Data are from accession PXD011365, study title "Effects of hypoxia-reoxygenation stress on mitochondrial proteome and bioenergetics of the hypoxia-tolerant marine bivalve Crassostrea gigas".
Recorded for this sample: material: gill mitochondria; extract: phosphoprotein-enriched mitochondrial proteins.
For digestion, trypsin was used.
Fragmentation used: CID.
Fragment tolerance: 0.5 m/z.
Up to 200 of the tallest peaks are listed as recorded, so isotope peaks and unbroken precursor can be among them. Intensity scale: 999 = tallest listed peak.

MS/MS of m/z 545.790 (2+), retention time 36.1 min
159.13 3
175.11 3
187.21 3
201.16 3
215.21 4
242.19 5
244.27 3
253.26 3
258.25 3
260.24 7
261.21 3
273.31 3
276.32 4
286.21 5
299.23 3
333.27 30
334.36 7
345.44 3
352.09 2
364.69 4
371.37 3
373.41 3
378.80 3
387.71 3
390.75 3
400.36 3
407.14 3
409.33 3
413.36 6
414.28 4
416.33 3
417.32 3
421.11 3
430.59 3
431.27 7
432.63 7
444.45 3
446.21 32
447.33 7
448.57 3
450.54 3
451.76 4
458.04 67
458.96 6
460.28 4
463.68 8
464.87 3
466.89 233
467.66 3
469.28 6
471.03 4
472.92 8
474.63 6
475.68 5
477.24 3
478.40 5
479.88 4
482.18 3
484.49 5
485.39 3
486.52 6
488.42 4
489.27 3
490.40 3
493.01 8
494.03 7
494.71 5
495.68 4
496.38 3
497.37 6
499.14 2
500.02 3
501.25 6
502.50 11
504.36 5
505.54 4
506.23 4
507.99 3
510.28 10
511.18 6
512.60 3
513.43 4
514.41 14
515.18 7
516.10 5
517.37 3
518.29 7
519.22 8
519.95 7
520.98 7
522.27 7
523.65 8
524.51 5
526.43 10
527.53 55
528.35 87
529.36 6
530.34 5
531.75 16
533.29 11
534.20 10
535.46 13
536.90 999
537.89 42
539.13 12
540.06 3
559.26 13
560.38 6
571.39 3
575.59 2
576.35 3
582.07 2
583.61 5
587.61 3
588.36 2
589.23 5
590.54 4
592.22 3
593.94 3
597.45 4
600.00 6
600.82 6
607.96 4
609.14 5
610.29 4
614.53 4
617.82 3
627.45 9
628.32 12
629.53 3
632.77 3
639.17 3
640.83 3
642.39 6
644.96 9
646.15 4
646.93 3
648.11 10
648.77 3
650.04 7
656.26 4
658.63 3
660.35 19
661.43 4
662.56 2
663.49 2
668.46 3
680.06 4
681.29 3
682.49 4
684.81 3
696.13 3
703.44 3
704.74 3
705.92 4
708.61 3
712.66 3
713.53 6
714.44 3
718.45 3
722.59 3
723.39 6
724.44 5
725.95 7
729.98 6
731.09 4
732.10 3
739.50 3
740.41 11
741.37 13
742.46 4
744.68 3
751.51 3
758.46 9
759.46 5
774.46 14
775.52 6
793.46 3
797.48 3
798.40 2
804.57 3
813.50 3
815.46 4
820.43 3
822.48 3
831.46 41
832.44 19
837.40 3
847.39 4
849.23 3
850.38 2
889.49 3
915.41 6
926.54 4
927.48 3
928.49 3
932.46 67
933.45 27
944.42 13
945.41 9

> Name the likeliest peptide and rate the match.
SATGNTILGEK [almost certain]

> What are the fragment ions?
333.27: y3
446.21: y4
831.46: y8
932.46: y9
466.89: y9(2+)
536.90: prec-H2O(2+)
447.33: y4 iso1
832.44: y8 iso1
933.45: y9 iso1

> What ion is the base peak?
m/z 536.90 is due to prec-H2O(2+), that is, the whole peptide after loss of water.

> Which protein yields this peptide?
AIG1-type G domain-containing protein (A0A8W8LYT0), residues 143 to 153 (shared; other genes: 1).